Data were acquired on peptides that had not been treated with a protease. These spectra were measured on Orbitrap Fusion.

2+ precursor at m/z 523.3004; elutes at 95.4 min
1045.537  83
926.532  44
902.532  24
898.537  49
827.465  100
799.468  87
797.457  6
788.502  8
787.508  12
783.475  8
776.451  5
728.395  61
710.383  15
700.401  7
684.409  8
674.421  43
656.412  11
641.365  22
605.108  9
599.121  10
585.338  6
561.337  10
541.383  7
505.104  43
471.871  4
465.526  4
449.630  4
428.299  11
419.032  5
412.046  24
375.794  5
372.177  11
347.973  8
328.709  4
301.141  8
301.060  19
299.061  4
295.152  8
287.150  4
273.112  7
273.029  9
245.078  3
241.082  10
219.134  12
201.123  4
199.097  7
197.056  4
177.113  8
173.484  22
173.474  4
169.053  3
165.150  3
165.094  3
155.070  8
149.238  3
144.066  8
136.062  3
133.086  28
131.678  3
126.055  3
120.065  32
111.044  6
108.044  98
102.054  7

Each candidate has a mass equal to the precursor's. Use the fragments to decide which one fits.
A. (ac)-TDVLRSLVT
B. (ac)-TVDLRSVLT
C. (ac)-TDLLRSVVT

Choose C, (ac)-TDLLRSVVT.

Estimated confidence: confident, 99%
Interpreted peaks: 120.065 y1 | 219.134 y2 | 561.337 y5 | 674.421 y6 | 787.508 y7 | 902.532 y8 | 144.066 b1 | 372.177 b3 | 641.365 b5 | 728.395 b6 | 827.465 b7 | 926.532 b8 | 102.054 y1-H2O | 201.123 y2-H2O | 656.412 y6-H2O | 328.709 y6-H2O++ | 241.082 b2-H2O | 710.383 b6-H2O | 700.401 a6 | 799.468 a7 | 898.537 a8